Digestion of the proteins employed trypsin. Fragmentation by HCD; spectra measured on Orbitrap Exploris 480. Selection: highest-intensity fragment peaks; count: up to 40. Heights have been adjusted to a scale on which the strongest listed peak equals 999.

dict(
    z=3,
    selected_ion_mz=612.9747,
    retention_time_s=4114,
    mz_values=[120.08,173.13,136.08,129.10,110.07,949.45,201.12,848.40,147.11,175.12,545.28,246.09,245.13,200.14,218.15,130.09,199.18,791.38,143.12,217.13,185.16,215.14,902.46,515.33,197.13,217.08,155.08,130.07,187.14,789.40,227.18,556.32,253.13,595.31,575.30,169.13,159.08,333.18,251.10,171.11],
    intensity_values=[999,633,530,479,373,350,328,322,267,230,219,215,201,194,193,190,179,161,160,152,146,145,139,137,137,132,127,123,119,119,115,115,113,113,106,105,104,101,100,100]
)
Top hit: SLMNVPFVTGSEELDAK (confidence 0.99)
Modifications: none
Elemental formula: C80H129N19O28S
Monoisotopic mass: 1835.8975 Da
Mass error: +2.6 ppm
Intensity explained: 65%
Bond coverage: 10 of 16
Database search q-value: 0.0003
Order not shown by the fragments: S1-L2, M3-V5, P6-F7, S11-E12, E13-L14
What each peak is: imm. F at 120.08 | y1-H2O at 129.10 | y1-NH3 at 130.09 | y1 at 147.11 | TG internal at 159.08 | VP-CO internal at 169.13 | a2 at 173.13 | VP internal at 197.13 | y2-H2O at 200.14 | b2 at 201.12 | SE internal at 217.08 | PF-CO internal at 217.13 | y2 at 218.15 | PF internal at 245.13 | MN internal at 246.09 | y3 at 333.18 | b5 at 545.28 | y5 at 575.30 | b7 at 789.40 | y7 at 791.38 | y8 at 848.40 | y9 at 949.45